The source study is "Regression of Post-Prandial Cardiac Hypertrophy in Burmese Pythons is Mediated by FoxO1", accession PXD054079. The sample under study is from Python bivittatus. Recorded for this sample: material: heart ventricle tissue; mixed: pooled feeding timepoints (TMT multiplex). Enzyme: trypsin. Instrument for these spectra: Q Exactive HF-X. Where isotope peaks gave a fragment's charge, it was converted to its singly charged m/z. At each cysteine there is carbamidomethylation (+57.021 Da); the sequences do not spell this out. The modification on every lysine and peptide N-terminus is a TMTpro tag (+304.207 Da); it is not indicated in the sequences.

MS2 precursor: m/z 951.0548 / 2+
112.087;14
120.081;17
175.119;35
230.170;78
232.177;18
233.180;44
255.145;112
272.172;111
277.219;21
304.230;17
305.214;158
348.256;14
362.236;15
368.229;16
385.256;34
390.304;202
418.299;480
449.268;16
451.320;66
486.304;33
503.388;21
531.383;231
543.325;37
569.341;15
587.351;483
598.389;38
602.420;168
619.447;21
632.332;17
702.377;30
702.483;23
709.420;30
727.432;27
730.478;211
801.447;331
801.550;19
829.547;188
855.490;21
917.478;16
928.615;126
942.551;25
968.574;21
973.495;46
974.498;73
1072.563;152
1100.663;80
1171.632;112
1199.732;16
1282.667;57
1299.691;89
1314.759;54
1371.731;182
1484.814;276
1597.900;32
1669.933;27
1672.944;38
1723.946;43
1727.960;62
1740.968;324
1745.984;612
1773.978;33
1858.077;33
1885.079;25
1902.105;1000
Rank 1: ILAQVVGDVDTTLPR [near certain]
PTMs: only the fixed ones
Mass error: -0.2 ppm
Intensity explained: 52%
Bond coverage: 13 of 14
Taxon: Python bivittatus
Neutral mass: 1900.095 Da
Fragment assignments: imm R-NH3 at 112.09 | y(1) at 175.12 | y(2)-NH3 at 255.15 | y(2) at 272.17 | whole tag at 305.21 | y(3)-NH3 at 368.23 | y(3) at 385.26 | a(1) at 390.30 | b(1) at 418.30 | y(4) at 486.30 | a(2) at 503.39 | b(2) at 531.38 | y(5)-H2O at 569.34 | y(5) at 587.35 | b(3) at 602.42 | y(6) at 702.38 | a(4) at 702.48 | b(4) at 730.48 | y(7) at 801.45 | a(5) at 801.55 | b(5) at 829.55 | b(6) at 928.62 | y(9) at 973.50 | y(10) at 1072.56 | b(8) at 1100.66 | y(11) at 1171.63 | b(9) at 1199.73 | y(12)-NH3 at 1282.67 | y(12) at 1299.69 | b(10) at 1314.76